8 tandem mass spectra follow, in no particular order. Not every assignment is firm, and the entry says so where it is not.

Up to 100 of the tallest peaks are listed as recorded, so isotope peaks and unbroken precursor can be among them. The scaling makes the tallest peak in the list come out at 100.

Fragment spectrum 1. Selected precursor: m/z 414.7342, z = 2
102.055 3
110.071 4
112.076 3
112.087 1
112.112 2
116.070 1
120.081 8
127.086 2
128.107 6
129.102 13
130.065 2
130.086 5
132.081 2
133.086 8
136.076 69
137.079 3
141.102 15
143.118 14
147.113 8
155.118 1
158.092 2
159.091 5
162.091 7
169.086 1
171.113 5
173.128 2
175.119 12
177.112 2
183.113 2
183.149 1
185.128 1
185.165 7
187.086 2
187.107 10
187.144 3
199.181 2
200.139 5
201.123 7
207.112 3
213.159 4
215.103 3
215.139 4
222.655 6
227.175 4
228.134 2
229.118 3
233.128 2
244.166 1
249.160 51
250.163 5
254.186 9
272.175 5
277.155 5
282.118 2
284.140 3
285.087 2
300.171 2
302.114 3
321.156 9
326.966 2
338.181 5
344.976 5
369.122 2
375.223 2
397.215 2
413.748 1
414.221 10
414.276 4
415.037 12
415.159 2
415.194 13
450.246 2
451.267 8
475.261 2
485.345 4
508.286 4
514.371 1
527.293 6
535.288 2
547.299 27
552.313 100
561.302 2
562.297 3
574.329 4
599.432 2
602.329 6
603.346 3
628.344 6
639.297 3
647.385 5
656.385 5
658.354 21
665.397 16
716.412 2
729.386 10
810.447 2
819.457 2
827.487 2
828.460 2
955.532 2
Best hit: unidentified

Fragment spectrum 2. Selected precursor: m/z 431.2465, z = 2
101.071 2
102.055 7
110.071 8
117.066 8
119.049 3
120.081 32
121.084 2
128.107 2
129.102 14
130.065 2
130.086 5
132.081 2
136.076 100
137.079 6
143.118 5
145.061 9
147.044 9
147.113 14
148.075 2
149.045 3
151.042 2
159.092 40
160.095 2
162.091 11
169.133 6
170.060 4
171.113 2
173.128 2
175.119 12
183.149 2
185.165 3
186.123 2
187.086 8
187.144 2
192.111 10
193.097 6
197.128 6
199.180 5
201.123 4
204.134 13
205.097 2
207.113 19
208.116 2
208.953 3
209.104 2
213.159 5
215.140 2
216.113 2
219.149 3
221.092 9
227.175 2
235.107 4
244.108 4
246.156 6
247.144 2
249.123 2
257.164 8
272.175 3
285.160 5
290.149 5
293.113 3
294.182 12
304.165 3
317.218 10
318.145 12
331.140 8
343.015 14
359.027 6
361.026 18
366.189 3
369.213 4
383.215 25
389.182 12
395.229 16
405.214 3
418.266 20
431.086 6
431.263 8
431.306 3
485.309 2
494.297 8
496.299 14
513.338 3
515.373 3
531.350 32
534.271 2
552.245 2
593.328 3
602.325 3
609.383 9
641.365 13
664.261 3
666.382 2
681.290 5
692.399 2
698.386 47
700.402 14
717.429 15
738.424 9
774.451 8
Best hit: SGWLTLGK (0.98)
Explained intensity: 26%
Stretches of unproven order: none
Marked peaks: [(159.092, "imm. W"), (531.350, "y5"), (418.266, "y4"), (717.429, "y6"), (129.102, "y1-H2O"), (700.402, "y6-NH3"), (147.113, "y1"), (204.134, "y2"), (317.218, "y3"), (145.061, "b2"), (331.140, "b3"), (774.451, "y7"), (117.066, "a2"), (130.086, "y1-NH3"), (201.123, "y4-NH3++"), (513.338, "y5-H2O"), (186.123, "y2-H2O"), (160.095, "imm. W iso1")]

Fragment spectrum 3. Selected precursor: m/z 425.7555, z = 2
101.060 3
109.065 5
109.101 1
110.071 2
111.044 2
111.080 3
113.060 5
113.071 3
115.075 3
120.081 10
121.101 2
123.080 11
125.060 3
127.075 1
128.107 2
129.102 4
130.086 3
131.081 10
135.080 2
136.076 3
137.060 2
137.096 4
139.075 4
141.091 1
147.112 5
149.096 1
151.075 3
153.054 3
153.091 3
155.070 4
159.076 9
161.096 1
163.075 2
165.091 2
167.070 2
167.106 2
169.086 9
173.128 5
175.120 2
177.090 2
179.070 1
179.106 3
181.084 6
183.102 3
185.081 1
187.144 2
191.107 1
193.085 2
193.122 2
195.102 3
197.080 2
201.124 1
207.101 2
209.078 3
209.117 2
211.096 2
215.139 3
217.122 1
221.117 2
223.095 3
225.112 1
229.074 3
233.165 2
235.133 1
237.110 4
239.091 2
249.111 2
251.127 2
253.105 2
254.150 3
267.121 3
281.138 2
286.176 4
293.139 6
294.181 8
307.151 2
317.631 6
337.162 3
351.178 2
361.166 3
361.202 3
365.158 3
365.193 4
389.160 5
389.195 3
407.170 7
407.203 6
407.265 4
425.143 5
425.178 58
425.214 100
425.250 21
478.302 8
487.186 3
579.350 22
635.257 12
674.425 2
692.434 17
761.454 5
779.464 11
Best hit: ASLTALFK (0.98)
Explained intensity: 23%
Stretches of unproven order: none
Marked peaks: [(579.350, "y5"), (692.434, "y6"), (779.464, "y7"), (120.081, "imm. F"), (131.081, "a2"), (159.076, "b2"), (294.181, "y2"), (478.302, "y4"), (147.112, "y1"), (761.454, "y7-H2O"), (129.102, "y1-H2O"), (286.176, "LTA internal"), (407.265, "y3"), (254.150, "b3-H2O"), (130.086, "y1-NH3"), (674.425, "y6-H2O")]

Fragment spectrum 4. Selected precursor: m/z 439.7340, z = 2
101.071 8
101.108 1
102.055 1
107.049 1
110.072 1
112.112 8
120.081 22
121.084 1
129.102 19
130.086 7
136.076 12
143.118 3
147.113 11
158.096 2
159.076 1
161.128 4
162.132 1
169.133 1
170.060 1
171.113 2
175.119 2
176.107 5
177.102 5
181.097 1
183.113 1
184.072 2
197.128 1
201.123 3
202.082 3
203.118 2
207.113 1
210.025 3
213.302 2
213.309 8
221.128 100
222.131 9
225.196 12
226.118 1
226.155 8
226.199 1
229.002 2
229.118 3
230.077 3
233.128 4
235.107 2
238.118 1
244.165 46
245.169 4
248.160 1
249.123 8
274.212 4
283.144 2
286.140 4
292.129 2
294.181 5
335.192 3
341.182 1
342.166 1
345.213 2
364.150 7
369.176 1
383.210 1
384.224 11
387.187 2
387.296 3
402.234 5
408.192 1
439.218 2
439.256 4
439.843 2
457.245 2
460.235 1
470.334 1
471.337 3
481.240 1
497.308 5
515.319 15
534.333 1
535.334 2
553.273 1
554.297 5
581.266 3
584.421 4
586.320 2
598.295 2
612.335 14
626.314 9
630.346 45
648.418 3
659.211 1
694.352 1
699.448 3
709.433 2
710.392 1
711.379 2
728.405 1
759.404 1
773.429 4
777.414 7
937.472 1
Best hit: TFDGPLTK (0.65); or other (0.35)
Marked peaks: [(221.128, "a2"), (630.346, "y6"), (120.081, "imm. F"), (129.102, "y1-H2O"), (515.319, "y5"), (612.335, "y6-H2O"), (147.113, "y1"), (222.131, "a2 iso1"), (249.123, "b2"), (130.086, "y1-NH3"), (777.414, "y7"), (364.150, "b3"), (497.308, "y5-H2O"), (121.084, "imm. F iso1"), (101.108, "imm. K"), (759.404, "y7-H2O"), (248.160, "y2")]

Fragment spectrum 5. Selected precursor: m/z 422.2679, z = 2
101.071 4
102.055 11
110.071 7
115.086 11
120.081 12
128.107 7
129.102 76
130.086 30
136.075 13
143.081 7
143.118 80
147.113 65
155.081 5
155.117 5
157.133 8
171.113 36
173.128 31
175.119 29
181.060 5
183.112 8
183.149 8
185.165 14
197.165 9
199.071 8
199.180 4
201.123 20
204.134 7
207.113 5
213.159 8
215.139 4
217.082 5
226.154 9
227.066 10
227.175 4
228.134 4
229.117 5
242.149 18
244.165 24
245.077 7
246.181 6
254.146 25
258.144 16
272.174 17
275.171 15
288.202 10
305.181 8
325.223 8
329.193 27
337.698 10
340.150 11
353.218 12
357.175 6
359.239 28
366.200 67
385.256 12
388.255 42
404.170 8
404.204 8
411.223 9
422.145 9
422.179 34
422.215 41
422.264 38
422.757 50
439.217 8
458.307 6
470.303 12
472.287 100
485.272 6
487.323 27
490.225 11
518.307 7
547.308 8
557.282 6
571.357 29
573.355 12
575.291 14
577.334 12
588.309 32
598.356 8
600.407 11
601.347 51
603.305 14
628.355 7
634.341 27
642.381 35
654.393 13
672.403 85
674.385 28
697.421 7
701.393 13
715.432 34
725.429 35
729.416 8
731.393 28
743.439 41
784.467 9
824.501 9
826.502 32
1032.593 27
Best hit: KDLIQVK (0.70); or KLDIVQK (0.20)
Another sequence also explains some of the peaks.
Marked peaks (top candidate): [(129.102, "y1-H2O"), (147.113, "y1"), (715.432, "y6"), (130.086, "y1-NH3"), (487.323, "y4"), (244.165, "y4++"), (600.407, "y5"), (598.356, "b5"), (697.421, "b6"), (246.181, "y2"), (101.071, "imm. Q")]

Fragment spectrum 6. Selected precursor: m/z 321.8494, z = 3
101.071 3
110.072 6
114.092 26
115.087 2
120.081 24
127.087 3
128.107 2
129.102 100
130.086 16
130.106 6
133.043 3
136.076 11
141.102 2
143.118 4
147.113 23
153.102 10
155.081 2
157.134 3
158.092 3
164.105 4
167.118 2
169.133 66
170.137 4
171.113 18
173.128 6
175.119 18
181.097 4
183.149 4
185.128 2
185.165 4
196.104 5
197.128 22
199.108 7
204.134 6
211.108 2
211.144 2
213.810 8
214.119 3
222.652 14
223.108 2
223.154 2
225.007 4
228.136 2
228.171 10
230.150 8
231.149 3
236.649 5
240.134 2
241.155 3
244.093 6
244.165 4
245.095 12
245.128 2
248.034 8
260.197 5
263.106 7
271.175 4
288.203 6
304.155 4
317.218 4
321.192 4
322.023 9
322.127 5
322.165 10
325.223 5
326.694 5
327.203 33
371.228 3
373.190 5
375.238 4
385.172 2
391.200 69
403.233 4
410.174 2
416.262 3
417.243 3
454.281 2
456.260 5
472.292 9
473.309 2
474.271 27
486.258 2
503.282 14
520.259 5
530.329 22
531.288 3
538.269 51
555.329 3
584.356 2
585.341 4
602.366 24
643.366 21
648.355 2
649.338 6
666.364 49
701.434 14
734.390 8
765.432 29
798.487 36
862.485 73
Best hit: TPVKFPM[Oxidation]K (0.95)
Explained intensity: 58%
Stretches of unproven order: P6-M7
Marked peaks: [(129.102, "y1-H2O"), (862.485, "y7"), (391.200, "y3"), (538.269, "y4"), (666.364, "y5"), (798.487, "y7-CH4SO"), (327.203, "y3-CH4SO"), (765.432, "y6"), (474.271, "y4-CH4SO"), (120.081, "imm. F"), (602.366, "y5-CH4SO"), (147.113, "y1"), (171.113, "a2"), (130.086, "y1-NH3"), (701.434, "y6-CH4SO"), (472.292, "PVKF internal"), (230.150, "y2-CH4SO"), (199.108, "b2"), (130.106, "y1-H2O iso1"), (649.338, "y5-NH3"), (325.223, "PVK internal"), (520.259, "y4-H2O"), (196.104, "y3++"), (326.694, "b6-H2O++"), (373.190, "y3-H2O"), (181.097, "b2-H2O"), (164.105, "y3-CH4SO++"), (375.238, "VKF internal"), (555.329, "b5-H2O")]

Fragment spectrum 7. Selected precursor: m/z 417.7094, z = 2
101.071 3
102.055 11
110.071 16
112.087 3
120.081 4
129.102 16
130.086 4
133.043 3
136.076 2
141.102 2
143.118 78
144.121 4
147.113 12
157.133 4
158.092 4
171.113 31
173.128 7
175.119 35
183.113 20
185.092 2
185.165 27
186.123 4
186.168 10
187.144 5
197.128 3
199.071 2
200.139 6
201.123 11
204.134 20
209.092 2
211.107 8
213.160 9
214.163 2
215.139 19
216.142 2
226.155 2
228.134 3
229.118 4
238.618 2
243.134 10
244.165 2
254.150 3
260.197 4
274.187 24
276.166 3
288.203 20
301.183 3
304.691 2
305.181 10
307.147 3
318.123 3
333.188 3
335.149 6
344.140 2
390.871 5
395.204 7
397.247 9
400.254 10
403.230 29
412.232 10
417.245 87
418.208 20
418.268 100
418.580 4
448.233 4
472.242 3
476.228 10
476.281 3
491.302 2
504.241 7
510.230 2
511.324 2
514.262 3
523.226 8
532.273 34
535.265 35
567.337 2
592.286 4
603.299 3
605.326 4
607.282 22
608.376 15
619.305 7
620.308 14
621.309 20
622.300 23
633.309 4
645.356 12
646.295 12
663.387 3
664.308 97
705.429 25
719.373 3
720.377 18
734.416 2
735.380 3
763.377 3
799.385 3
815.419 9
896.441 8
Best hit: AVESLC[Carbamidomethyl]R (0.50); or AVESIC[Carbamidomethyl]R (0.50)
Leucine and isoleucine cannot be told apart here.
Marked peaks (top candidate): [(664.308, "y5"), (143.118, "a2"), (535.265, "y4"), (175.119, "y1"), (171.113, "b2"), (646.295, "y5-H2O"), (102.055, "imm. E"), (335.149, "y2"), (448.233, "y3"), (144.121, "a2 iso1"), (158.092, "y1-NH3"), (133.043, "imm. C(cam)"), (318.123, "y2-NH3"), (763.377, "y6"), (112.087, "imm. R-NH3")]

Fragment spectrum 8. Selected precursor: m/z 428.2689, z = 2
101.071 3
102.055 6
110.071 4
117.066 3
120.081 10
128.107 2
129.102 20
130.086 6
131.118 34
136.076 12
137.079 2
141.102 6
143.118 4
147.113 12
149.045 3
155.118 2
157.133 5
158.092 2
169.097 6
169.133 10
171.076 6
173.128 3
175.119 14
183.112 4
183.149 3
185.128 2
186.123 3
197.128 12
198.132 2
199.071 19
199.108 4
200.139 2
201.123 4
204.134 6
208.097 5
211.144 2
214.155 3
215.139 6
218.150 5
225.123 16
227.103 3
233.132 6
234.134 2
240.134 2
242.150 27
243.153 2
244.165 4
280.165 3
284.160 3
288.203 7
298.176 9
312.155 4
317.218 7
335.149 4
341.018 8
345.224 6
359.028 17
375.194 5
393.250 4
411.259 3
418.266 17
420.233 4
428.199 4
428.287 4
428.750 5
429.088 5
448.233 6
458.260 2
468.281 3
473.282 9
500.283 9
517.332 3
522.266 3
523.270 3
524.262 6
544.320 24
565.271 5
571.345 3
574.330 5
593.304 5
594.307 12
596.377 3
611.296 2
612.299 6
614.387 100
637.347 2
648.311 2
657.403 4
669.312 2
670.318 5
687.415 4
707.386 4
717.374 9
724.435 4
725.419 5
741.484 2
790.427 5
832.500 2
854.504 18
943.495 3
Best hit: no reliable match

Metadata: The biological source of the sample is Nicotiana benthamiana. Proteins were proteolysed with trypsin. Fragments with a clear isotope pattern were recalculated as singly charged ions.